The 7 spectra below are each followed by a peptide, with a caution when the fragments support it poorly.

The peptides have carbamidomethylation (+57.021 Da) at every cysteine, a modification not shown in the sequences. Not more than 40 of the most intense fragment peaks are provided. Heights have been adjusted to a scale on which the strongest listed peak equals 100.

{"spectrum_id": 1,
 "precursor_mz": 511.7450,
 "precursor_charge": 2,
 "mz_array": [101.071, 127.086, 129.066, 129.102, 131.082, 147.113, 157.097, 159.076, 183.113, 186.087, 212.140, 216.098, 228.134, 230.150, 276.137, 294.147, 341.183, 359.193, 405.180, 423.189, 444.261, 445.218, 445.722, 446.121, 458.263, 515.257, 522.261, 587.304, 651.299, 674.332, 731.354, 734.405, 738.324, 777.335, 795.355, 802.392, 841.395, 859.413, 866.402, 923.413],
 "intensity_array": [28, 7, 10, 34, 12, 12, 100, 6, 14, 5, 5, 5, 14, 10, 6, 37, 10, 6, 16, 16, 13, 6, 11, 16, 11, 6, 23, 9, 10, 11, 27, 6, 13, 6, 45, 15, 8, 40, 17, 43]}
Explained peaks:
147.113 → y1 +K
294.147 → y2 +M(ox)
423.189 → y3 +E
522.261 → y4 +V
129.102 → y1-H2O
230.150 → y2-CH4SO
276.137 → y2-H2O
359.193 → y3-CH4SO
405.180 → y3-H2O
458.263 → y4-CH4SO
Interpretation: PEICVEM(ox)K with an M+1 precursor (confidence 0.99)
Formula: C42H72N10O15S2

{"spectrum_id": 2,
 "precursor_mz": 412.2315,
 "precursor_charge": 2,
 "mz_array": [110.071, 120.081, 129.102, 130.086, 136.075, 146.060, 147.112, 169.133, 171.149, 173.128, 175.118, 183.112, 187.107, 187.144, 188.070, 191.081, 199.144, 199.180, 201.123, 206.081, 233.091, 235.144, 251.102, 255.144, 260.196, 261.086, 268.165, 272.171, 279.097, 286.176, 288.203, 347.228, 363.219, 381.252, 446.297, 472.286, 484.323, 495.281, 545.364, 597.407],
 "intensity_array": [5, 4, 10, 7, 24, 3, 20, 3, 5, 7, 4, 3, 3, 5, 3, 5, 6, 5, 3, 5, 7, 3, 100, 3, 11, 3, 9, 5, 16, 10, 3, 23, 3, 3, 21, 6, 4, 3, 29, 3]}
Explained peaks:
147.112 → y1 +K
347.228 → y3 +LS
446.297 → y4 +V
545.364 → y5 +V
129.102 → y1-H2O
130.086 → y1-NH3
Interpretation: EM(ox)VVLSK with an M+2 precursor (confidence 0.95)
Formula: C35H64N8O12S

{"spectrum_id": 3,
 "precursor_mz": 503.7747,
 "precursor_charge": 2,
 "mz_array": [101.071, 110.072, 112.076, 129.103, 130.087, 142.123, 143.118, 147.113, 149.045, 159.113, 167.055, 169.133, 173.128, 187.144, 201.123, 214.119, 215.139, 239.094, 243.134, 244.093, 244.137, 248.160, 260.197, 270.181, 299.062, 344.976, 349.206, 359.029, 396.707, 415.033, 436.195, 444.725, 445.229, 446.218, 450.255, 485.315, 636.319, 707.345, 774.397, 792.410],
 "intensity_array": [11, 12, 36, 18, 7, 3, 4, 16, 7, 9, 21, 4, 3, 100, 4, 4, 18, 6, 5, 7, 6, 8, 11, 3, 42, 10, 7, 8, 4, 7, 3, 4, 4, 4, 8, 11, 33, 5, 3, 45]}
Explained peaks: no ion series assigned
Interpretation: unidentified

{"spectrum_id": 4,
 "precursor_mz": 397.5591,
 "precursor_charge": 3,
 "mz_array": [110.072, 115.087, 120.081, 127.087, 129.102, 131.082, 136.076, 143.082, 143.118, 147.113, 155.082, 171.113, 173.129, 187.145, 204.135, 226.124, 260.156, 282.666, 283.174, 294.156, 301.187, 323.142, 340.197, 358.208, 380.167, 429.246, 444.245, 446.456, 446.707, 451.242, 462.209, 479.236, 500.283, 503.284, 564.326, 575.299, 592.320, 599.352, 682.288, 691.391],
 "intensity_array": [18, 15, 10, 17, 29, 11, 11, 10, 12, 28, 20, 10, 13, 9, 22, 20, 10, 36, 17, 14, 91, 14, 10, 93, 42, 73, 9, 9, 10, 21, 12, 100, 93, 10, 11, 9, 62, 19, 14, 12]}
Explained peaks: no ion series assigned
Interpretation: no confident match

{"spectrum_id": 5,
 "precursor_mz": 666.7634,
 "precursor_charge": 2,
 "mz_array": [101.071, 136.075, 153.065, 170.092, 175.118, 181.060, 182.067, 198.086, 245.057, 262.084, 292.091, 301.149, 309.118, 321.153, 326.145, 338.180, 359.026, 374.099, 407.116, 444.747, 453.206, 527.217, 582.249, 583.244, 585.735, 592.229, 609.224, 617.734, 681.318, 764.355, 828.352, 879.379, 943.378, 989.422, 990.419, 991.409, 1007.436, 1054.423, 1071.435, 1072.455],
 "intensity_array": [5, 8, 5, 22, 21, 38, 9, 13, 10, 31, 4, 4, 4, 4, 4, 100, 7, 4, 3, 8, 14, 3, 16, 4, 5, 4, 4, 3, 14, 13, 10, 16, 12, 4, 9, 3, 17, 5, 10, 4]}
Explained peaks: no ion series assigned
Interpretation: not identified

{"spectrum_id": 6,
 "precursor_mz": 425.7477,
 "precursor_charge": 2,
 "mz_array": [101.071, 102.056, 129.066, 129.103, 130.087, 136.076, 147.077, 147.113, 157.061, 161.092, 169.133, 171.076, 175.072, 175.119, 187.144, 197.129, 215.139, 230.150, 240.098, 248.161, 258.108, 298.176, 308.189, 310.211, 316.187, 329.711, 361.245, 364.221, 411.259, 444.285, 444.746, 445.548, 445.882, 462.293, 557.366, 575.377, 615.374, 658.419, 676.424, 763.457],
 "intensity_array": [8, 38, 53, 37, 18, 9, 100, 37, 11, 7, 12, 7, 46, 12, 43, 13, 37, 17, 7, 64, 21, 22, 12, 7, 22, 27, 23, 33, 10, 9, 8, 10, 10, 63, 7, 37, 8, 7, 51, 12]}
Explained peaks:
147.113 → y1 +K
248.161 → y2 +T
361.245 → y3 +L
462.293 → y4 +T
575.377 → y5 +L
129.103 → y1-H2O
130.087 → y1-NH3
230.150 → y2-H2O
444.285 → y4-H2O
557.366 → y5-H2O
298.176 → TLT-H2O internal
316.187 → TLT internal
Interpretation: CILTLTK with an M+2 precursor (confidence 0.99)
Formula: C37H69N9O11S

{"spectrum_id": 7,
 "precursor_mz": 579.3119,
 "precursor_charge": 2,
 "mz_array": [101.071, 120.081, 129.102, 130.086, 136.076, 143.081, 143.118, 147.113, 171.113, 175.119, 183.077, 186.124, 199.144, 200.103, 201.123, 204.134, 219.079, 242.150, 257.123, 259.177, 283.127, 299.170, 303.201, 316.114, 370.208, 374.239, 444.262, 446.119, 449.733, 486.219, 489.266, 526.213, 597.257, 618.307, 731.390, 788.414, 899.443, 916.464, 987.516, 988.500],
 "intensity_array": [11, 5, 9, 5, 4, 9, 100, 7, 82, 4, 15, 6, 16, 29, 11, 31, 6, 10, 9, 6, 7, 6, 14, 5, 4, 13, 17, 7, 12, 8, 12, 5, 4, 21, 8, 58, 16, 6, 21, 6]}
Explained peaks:
175.119 → y1 +R
731.390 → y6
788.414 → y7 +G
916.464 → y8 +K
987.516 → y9 +A
242.150 → b2 +K(ac)A
486.219 → y4-NH3
899.443 → y8-NH3
449.733 → y8-H2O++
143.118 → a1
101.071 → Q immonium
Interpretation: K(ac)AKGEVEAQR (confidence 0.85); else (ac)-KAKGEVEAQR (confidence 0.10)
Formula: C48H84N16O17; Error: -9.3 ppm

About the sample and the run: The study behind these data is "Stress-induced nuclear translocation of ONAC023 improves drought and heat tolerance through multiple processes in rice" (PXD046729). Species sampled: Oryza sativa. The study asks how the rice NAC transcription factor ONAC023 is moved into the nucleus under drought and heat stress. Anti-FLAG immunoprecipitation followed by mass spectrometry was done on seedlings of a line overexpressing FLAG-tagged ONAC023 and on wild-type seedlings, after drought or heat stress, in two repeats, to find interacting proteins. Seedlings crosslinked with EGS and formaldehyde, proteins extracted and immunoprecipitated with anti-FLAG magnetic beads, eluted, briefly run on SDS-PAGE, in-gel trypsin digestion; LC-MS/MS on Orbitrap Velos Pro. Instrument | LTQ Orbitrap Velos.